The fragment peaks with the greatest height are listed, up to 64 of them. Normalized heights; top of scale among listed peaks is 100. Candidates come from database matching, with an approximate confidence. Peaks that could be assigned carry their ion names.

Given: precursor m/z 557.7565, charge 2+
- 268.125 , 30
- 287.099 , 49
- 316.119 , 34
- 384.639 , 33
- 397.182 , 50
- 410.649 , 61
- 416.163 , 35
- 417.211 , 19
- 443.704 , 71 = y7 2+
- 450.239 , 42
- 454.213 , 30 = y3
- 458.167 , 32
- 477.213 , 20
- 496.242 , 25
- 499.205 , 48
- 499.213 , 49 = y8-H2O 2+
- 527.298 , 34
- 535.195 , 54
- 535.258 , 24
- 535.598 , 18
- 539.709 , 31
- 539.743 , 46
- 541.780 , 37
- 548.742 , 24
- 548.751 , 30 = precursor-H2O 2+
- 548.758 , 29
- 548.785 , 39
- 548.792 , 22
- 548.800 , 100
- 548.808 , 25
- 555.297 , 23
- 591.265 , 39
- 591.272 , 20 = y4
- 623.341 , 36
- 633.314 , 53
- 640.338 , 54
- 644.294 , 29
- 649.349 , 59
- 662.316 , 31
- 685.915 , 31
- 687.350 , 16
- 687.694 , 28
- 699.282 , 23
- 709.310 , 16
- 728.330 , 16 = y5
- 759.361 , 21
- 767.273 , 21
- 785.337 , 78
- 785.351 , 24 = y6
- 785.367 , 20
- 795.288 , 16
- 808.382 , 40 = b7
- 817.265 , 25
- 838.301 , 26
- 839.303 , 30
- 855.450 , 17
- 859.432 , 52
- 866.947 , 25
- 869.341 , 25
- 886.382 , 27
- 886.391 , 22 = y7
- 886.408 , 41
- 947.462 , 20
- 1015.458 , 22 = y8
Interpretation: VETGHHFC[Carbamidomethyl]K, highly likely, 90%
Modified residues: carbamidomethylation on C8
Formula: C48H71N15O14S
Theoretical neutral mass: 1113.5026 Da
Matched intensity: 15%
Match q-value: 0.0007
Organism: Candidatus Lokiarchaeum
Neutral mass: 1113.498 Da
Order not fixed by the main ion series: C8-K9

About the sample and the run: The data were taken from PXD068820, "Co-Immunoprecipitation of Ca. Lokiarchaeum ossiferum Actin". The specimen is from Candidatus Lokiarchaeum ossiferum. Sample details: material: formaldehyde-crosslinked cell lysate; treatment: anti-Lokiactin antibody pull-down; extract: immunoprecipitation, on-bead digest. Peptides were produced with trypsin as the protease. Measurements were performed with timsTOF HT as the instrument.